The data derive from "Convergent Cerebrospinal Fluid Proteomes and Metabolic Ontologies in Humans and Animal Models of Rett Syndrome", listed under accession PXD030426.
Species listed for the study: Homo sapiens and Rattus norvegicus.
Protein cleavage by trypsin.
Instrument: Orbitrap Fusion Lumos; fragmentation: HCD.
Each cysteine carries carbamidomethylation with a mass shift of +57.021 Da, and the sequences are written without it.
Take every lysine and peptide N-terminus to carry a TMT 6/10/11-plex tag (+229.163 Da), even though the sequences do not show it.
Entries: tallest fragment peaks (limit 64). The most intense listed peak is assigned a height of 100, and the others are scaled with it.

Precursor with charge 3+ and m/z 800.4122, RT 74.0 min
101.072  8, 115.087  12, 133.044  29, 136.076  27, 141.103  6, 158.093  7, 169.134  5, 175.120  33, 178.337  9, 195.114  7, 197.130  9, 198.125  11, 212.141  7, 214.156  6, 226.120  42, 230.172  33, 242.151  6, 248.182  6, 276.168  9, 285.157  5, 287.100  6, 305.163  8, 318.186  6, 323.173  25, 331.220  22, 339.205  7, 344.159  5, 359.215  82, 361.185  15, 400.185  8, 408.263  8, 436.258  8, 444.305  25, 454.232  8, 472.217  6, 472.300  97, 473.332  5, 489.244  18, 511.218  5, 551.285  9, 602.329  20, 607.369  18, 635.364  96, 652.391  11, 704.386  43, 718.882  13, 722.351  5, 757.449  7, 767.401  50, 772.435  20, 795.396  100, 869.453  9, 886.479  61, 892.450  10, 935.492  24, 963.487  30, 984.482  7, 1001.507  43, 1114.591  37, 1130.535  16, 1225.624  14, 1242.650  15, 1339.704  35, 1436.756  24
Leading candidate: EIYCPAPPQIDNGIIQGER (99%)
Theoretical neutral mass: 2398.2154 Da
Precursor mass error: -0.3 ppm
Intensity explained: 87%
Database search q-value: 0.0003
From protein: Complement decay-accelerating factor (CD55, P08174)
Position in protein: 222-240
Taxon: Homo sapiens
What each peak is: imm(Q) at 101.072, imm(C(cam)) at 133.044, imm(Y) at 136.076, y1-NH3 at 158.093, y1 at 175.120, int PP at 195.114, int PQ-CO at 198.125, int QI-CO at 214.156, int PQ at 226.120, tag ion at 230.172, int QI at 242.151, int NGI at 285.157, int DNG at 287.100, int PPQ at 323.173, a1 at 331.220, int PQI at 339.205, y3-NH3 at 344.159, b1 at 359.215, y3 at 361.185, int IDNG at 400.185, int PPQI at 436.258, a2 at 444.305, int PQID at 454.232, y4-NH3 at 472.217, b2 at 472.300, y4 at 489.244, int PPQID at 551.285, y5 at 602.329, a3 at 607.369, b3 at 635.364, y13++ at 718.882, a4 at 767.401, y7 at 772.435, b4 at 795.396, y8-NH3 at 869.453, y8 at 886.479, b5 at 892.450, a6 at 935.492, b6 at 963.487, y9-NH3 at 984.482, y9 at 1001.507, y10 at 1114.591, y11-NH3 at 1225.624, y11 at 1242.650, y12 at 1339.704, y13 at 1436.756